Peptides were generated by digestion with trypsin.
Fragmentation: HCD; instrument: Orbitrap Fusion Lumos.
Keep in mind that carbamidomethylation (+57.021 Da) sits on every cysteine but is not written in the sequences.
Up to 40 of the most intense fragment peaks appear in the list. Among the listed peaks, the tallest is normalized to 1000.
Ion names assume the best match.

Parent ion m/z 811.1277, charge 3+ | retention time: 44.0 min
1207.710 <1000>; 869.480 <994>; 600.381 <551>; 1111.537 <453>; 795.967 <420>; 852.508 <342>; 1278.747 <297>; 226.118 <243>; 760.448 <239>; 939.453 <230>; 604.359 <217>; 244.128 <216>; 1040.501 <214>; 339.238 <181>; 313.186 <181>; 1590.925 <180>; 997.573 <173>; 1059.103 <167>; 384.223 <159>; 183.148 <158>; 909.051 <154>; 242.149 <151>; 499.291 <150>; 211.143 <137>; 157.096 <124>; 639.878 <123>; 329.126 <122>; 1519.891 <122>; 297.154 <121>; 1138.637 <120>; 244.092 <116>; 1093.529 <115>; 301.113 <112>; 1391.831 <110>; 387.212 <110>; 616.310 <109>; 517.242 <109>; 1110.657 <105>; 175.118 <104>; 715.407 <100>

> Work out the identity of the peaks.
175.118: y1 | 600.381: y5 | 715.407: y6 | 869.480: y8 | 997.573: y9 | 499.291: y9++ | 1110.657: y10 | 1207.710: y11 | 604.359: y11++ | 1278.747: y12 | 639.878: y12++ | 1391.831: y13 | 1519.891: y15 | 760.448: y15++ | 1590.925: y16 | 795.967: y16++ | 852.508: y17++ | 909.051: y18++ | 1059.103: y21++ | 157.096: b2 | 244.128: b3 | 226.118: b3-H2O | 297.154: b4-H2O | 183.148: int. PI-CO | 211.143: int. PI | 242.149: int. QL | 244.092: int. DQ | 301.113: int. GDQ | 313.186: int. ALQ | 339.238: int. PIK

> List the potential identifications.
GVSAGDQLIAGALAPIKPGN(deam)ALQLR
Confidence: high, 98%

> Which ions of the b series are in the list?
b2 and b3.

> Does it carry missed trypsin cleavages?
Zero missed sites.